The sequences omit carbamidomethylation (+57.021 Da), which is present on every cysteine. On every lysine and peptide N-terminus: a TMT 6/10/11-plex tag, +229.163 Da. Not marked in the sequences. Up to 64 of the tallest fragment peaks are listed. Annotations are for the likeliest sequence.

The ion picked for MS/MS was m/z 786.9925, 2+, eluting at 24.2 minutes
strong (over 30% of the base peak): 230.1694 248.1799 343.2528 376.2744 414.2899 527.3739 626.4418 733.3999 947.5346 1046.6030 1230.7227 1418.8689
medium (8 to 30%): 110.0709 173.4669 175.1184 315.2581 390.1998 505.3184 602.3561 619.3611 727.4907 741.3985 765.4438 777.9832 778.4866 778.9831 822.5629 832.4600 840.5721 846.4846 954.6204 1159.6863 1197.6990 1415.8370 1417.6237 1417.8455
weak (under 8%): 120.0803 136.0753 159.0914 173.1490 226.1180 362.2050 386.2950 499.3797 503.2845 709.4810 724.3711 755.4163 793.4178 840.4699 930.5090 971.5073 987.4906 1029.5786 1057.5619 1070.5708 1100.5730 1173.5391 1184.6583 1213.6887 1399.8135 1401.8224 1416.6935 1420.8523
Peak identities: 376.2744 [y1 +K]; 505.3184 [y2 +E]; 619.3611 [y3 +N]; 733.3999 [y4 +N]; 846.4846 [y5 +I]; 947.5346 [y6 +T]; 1046.6030 [y7 +V]; 1159.6863 [y8 +I]; 1230.7227 [y9 +A]; 343.2528 [b1 +L]; 414.2899 [b2 +A]; 527.3739 [b3 +I]; 626.4418 [b4 +V]; 727.4907 [b5 +T]; 840.5721 [b6 +I]; 954.6204 [b7 +N]; 1197.6990 [b9 +NE]; 930.5090 [y6-NH3]; 1029.5786 [y7-NH3]; 1213.6887 [y9-NH3]; 709.4810 [b5-H2O]; 822.5629 [b6-H2O]; 315.2581 [a1]; 386.2950 [a2]; 499.3797 [a3]; 777.9832 [p-H2O(2+)]; 230.1694 [tag ion]
Peptide call: LAIVTINNEK
Confidence: 90%
PTMs: only the fixed ones
Calculated mass: 1571.9652 Da
Mass error: +3.3 ppm
Cleavages seen: 9 of 9
Protein match: D3,D2-enoyl-CoA isomerase-like protein (CTHT_0025580, G0S606)
Location: 14-23
Neutral mass: 1571.970 Da
Order taken from the database: none

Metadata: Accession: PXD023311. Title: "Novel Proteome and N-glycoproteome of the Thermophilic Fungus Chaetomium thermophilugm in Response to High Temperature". The sample derives from Thermochaetoides thermophila. Conditions of this sample: strain: CGMCC 3.17990; material: mycelium; medium: CCM medium; time: 3 days growth; temperature: 30, 50 and 55 °C mixed in one TMT set; fraction: 16. Enzyme used for proteolysis: trypsin. MS instrument: Q Exactive Plus | fragmentation: HCD.